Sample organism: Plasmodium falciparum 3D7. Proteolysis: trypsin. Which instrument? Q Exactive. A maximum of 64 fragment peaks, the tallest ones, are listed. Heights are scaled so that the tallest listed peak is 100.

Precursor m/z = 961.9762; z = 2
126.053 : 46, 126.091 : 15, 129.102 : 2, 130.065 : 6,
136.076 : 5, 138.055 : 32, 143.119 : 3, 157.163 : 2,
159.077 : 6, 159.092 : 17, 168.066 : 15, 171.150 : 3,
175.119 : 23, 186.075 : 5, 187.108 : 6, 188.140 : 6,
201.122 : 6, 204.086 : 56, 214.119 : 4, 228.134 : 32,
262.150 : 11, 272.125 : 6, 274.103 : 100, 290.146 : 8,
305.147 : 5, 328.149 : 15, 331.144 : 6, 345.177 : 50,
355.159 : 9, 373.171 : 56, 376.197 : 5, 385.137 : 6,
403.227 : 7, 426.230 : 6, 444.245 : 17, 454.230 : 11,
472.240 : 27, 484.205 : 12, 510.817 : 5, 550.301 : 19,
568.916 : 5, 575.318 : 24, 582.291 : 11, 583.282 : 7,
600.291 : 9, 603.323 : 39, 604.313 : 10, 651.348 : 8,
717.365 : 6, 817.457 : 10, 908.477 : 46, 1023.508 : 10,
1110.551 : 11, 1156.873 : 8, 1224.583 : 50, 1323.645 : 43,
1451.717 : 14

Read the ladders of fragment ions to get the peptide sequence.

In neutral form, the 2+ precursor at m/z 961.9762 has a mass of 1921.938 Da.

y ladder from the C-terminus, baseline water + proton = 19.018:
y1 175.119: +156.101 = R
y2 290.146: +115.027 = D
y3 403.227: +113.081 = L/I
y4 550.301: +147.074 = F
y5 651.348: +101.047 = T
y 908.477: +257.129 = a mass that would fit A + W, or E + K, or R + T
y 1023.508: +115.031 = D
y 1110.551: +87.043 = S
y 1224.583: +114.032 = N
y 1323.645: +99.062 = V
y 1451.717: +128.072 = Q
Between the last y ion and the whole peptide (MH+): 471.23 = an unresolved gap

The b series is read from the N-terminus and starts from a proton (1.007):
b2 159.077: +158.070 = a mass that would fit A + S, or G + T
b3 274.103: +115.026 = D
b4 373.171: +99.068 = V
b5 472.240: +99.069 = V
b6 600.291: +128.051 = Q

That gives [158.070]DVVQVNSD[257.129]TFLDR; these steps do not settle the rest. L is written for L/I.

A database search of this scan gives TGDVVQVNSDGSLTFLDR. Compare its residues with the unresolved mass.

158.070 Da is TG, whose residues add up to 158.069.
257.129 Da is GSL, whose residues add up to 257.138.
Its calculated mass is 1921.938 Da, and the precursor gives 1921.938.

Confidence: very high, 99%
Assigned peaks: 274.103 (b3) | 373.171 (b4) | 1224.583 (y11) | 345.177 (a4) | 908.477 (y8) | 1323.645 (y12) | 228.134 (VQ internal) | 472.240 (b5) | 175.119 (y1) | 550.301 (y4) | 444.245 (a5) | 1451.717 (y13) | 582.291 (b6-H2O) | 1110.551 (y10) | 454.230 (b5-H2O) | 1023.508 (y9) | 600.291 (b6) | 355.159 (b4-H2O) | 651.348 (y5) | 290.146 (y2) | 403.227 (y3) | 583.282 (b6-NH3) | 717.365 (y13-H2O^2) | 201.122 (SL internal) | 159.077 (b2) | 272.125 (GDV internal) | 214.119 (VN internal)